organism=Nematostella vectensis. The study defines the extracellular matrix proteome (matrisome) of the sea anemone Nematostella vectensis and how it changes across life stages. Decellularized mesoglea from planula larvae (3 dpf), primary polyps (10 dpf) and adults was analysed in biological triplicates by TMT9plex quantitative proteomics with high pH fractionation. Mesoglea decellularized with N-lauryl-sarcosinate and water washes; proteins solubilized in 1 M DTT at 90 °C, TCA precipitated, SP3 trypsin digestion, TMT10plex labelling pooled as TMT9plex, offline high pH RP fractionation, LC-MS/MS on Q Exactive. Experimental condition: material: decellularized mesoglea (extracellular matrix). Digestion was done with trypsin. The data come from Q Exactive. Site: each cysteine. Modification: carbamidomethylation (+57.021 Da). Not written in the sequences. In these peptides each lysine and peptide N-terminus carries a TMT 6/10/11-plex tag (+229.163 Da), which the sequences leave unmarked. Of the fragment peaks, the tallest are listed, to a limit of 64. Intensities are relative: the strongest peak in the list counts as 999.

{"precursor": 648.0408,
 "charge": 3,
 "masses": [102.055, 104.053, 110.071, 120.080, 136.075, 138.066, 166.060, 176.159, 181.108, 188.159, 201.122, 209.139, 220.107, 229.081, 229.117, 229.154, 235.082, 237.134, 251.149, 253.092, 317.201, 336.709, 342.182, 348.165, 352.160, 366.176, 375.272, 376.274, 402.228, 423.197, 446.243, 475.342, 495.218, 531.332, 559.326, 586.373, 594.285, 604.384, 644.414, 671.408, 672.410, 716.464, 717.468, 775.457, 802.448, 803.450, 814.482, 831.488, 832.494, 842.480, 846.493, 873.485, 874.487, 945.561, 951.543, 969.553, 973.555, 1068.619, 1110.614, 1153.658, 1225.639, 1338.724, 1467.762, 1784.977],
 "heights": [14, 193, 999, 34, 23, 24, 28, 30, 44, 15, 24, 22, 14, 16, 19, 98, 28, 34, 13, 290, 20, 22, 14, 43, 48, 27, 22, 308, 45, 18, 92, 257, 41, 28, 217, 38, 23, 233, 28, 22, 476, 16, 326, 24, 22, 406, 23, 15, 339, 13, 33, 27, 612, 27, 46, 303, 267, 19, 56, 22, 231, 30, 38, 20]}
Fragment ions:
- imm. E, 102.055
- imm. M, 104.053
- imm. H, 110.071
- int DL-CO, 201.122
- int VH-CO, 209.139
- int DL, 229.117
- int VH, 237.134
- int HD, 253.092
- b1, 317.201
- int VHD, 352.160
- int HDL, 366.176
- y1, 376.274
- int AVHD, 423.197
- b2, 446.243
- y2, 475.342
- int HDLE, 495.218
- a3, 531.332
- b3, 559.326
- y3-H2O, 586.373
- y3, 604.384
- a4, 644.414
- b4, 672.410
- y4, 717.468
- a5, 775.457
- b5, 803.450
- y5-H2O, 814.482
- y5, 832.494
- a6, 846.493
- b6, 874.487
- a7, 945.561
- y6-H2O, 951.543
- y6, 969.553
- b7, 973.555
- y7, 1068.619
- b8, 1110.614
- b9, 1225.639
- b10, 1338.724
- b11, 1467.762
Peptide call: SELLMAVHDLEVK
Probability: 99%
PTMs: only the fixed ones | Molecular formula: C81[13C]8H150N18[15N]2O25S | Monoisotopic mass: 1941.1011 Da | Mass error: -0.3 ppm | Matched intensity: 90% | Backbone bonds with an ion: 12 of 12 | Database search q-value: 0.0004 | From protein: Negative elongation factor B (NEMVEDRAFT_v1g195244, A7T0W2) | Species: Nematostella vectensis | Neutral mass: 1941.101 Da